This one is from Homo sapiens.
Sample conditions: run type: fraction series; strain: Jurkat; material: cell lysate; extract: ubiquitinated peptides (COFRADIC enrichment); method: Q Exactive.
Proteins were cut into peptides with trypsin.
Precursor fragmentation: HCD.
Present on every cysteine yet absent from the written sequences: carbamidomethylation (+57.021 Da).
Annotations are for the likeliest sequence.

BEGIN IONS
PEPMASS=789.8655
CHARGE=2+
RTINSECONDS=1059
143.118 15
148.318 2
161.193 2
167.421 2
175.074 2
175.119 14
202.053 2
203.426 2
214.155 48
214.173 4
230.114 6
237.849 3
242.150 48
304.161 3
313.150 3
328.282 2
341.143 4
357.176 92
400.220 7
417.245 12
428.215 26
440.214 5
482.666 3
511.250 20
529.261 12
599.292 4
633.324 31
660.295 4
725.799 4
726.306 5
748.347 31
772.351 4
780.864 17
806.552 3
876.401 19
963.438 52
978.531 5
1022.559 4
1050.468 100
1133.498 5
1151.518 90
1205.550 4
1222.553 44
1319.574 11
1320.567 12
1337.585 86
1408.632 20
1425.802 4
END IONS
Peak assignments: y_1 175.119, y_2 304.161, y_3 417.245, y_5 633.324, y_6 748.347, y_7 876.401, y_8 963.438, y_9 1050.468, y_10 1151.518, y_11 1222.553, y_12 1337.585, b_2 242.150, b_3 357.176, b_4 428.215, b_5 529.261, y_3-NH3 400.220, y_10-H2O 1133.498, y_12-H2O 1319.574, y_12-H2O²⁺ 660.295, b_5-H2O 511.250, a_1 143.118, a_2 214.155, parent-H2O²⁺ 780.864, y_12-H2O 13C 1320.567
Peptide: (ac)-KADATSSQDSELER
How sure: 0.65
Alternatives: K(ac)ADATSSQDSELER, probability 0.35
Same sequence; the site is what is uncertain.
Protein match: Protein phosphatase EYA3 (EYA3, Q99504) | Measured neutral mass: 1577.716 Da